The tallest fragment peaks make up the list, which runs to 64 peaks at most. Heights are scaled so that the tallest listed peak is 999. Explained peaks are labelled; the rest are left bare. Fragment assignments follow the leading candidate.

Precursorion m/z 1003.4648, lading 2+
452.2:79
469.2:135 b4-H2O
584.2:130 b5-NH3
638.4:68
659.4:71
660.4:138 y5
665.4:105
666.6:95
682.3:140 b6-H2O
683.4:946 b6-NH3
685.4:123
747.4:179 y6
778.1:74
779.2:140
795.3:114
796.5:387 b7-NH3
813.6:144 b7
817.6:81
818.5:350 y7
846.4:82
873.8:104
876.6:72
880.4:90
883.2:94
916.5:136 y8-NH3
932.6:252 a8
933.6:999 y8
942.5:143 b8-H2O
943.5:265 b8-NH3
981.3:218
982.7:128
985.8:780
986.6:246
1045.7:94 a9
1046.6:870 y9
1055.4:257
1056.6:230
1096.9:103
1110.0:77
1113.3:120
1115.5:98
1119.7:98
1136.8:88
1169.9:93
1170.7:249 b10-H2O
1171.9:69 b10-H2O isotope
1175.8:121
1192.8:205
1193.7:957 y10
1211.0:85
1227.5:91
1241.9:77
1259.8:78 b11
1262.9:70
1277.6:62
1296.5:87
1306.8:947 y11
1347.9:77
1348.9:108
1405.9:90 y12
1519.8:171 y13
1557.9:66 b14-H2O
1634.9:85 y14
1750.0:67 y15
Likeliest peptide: QQDDNVLFIDASNDFEK(+8)
Estimated confidence: almost certain
Chemical formula: C80[13C]6H128N20[15N]2O33
Monoisotopic mass: 2004.9156 Da
Share of listed intensity explained: 62%
Protein's organism: Staphylococcus aureus
Order not fixed by the main ion series: N13-K17

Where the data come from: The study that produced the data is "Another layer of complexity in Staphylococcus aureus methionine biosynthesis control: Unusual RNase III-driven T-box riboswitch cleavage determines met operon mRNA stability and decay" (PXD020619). Organism: Staphylococcus aureus subsp. aureus str. Newman. Digest: trypsin. Fragment tolerance: 0.5 m/z.